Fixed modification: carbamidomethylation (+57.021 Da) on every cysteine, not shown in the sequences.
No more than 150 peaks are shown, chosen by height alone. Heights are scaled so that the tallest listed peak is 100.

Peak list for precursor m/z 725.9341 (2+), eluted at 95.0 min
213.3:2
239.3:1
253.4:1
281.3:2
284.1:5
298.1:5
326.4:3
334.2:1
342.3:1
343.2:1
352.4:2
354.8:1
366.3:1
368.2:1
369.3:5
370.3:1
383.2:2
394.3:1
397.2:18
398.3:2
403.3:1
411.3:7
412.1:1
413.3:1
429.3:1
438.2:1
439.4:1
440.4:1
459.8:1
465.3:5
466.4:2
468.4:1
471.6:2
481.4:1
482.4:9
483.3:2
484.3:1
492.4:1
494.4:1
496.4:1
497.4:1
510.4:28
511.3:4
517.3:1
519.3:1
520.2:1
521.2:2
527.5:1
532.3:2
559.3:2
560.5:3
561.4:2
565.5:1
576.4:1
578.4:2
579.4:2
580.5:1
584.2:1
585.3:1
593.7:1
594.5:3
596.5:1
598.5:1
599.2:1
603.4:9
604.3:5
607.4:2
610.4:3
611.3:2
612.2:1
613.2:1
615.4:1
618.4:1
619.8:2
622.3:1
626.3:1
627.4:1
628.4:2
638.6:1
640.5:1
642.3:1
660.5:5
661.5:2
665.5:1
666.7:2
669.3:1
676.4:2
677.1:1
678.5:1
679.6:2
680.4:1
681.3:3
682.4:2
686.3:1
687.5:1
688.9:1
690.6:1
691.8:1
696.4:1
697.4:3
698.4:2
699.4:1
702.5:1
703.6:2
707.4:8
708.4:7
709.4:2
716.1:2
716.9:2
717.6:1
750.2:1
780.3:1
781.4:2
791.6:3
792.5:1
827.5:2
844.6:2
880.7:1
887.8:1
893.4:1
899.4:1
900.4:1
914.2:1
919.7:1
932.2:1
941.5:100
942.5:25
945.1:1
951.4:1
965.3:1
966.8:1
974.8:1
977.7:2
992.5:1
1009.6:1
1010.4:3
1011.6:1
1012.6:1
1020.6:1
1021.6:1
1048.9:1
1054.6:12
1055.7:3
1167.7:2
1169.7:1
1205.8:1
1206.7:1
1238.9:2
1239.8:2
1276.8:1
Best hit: VLALLPLAQELDR
Confidence in the match: 99%
Other possibilities: -
Modified residues: none | Calculated mass: 1449.8555 Da | Error: -1.3 ppm | Explained intensity: 53% | Bond coverage: 6 of 12 | Protein's organism: Myxococcus xanthus
Assignments: 532.3 y4; 660.5 y5 +Q; 941.5 y8 +PLA; 1054.6 y9 +L; 1238.9 y11 +AL; 619.8 y11++; 284.1 b3 +VLA; 397.2 b4 +L; 510.4 b5 +L; 791.6 b8 +PLA; 369.3 a4; 482.4 a5; 579.4 a6; 716.9 prec-H2O++; 398.3 b4 isotope; 511.3 b5 isotope; 661.5 y5 isotope; 792.5 b8 isotope; 942.5 y8 isotope; 1055.7 y9 isotope; 1239.8 y11 isotope

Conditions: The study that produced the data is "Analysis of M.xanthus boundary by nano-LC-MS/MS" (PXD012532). The sample material stems from Myxococcus xanthus DK 1622. Proteomics of Myxococcus xanthus colony boundaries formed between wild-type DK1622 and the incompatible immunity mutant ΔMXAN_0049 on agar plates. Cells from the boundary zone are compared with cells from non-boundary interaction zones (DK1622 against DK1622 and ΔMXAN_0049 against ΔMXAN_0049), with three biological replicates each. The sample: strain: DK1622; material: colony cells from interaction zone; medium: CTT agar (1.5%); pairing: wild type with wild type (non-boundary); genotype: wild type. The protease used was trypsin. Acquisition: CID on LTQ Orbitrap Velos. The fragment scans are low resolution (about ±0.5 m/z).